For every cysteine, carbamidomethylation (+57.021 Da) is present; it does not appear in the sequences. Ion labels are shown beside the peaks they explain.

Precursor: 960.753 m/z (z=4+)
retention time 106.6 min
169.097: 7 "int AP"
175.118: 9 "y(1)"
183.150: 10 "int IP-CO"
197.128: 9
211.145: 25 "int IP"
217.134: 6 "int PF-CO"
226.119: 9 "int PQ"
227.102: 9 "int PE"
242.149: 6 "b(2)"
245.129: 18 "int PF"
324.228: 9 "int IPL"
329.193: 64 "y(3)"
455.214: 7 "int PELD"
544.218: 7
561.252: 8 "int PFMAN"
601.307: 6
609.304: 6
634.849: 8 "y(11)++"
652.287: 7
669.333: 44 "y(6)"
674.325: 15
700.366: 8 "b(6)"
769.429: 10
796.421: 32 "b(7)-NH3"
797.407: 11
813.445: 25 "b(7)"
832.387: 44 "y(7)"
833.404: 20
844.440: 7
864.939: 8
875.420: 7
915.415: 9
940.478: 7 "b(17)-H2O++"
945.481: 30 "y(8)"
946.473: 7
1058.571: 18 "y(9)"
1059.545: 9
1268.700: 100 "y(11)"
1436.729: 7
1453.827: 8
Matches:
1) QLESNKIPELDMTEVVAPFMANIPLLLYPQDGPR selected as M+1 | 85%
2) something else | 15%
Modifications: none; Elemental formula: C173H276N42O52S2; Calculated monoisotopic mass: 3837.9685 Da; Intensity explained: 77%; From protein: Prosaposin (PSAP, P07602); Location: 153-186; Taxon: Homo sapiens; Neutral mass: 3838.983 Da (M+1 peak); Residues the ladder does not order: Q1-L2, E3-K6, P8-I23, P24-L25, P29-D31, G32-P33

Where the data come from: The sample was obtained from Homo sapiens. Conditions of this sample: extract: multiplexed inhibitor bead enrichment, on-bead trypsin digestion; method: Q Exactive LC-MS/MS. Peptides were generated by digestion with trypsin. Fragmentation mode: HCD.